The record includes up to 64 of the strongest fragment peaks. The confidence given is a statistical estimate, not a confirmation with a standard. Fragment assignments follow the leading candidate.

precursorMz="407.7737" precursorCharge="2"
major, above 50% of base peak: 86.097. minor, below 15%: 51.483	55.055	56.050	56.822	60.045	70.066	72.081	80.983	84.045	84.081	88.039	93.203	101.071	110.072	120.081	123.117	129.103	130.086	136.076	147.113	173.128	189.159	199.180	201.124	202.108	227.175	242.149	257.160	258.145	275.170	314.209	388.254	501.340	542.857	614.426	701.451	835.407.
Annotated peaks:
60.045 → immonium S
84.045 → immonium Q-NH3
84.081 → immonium K-NH3
86.097 → immonium L/I
101.071 → immonium Q
129.103 → y1-H2O
130.086 → y1-NH3
147.113 → y1
173.128 → a2
199.180 → internal II-CO
201.124 → b2
227.175 → internal II
242.149 → internal LQ
257.160 → y2-H2O
258.145 → y2-NH3
275.170 → y2
314.209 → b3
388.254 → y3
501.340 → y4
614.426 → y5
701.451 → y6
Proposed sequence: LSIILQK
Certainty: near certain, 98%
Other contenders: none
Modifications: none
Chemical formula: C38H71N9O10
Mass error: +0.6 ppm
Bonds covered: 6 of 6
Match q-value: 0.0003
Source protein: Coiled-coil domain-containing protein 138 (CCDC138, Q96M89)
Protein positions: 600-606
Precursor neutral mass: 813.533 Da
Residues the ladder does not order: none

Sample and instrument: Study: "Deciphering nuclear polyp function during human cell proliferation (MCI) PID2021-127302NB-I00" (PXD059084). Sample from Homo sapiens. Experimental condition: material: kidney cell line; extract: streptavidin pull-down of biotinylated proteins. Proteins were subjected to digestion with trypsin. The experiment used Q Exactive HF as its mass spectrometer.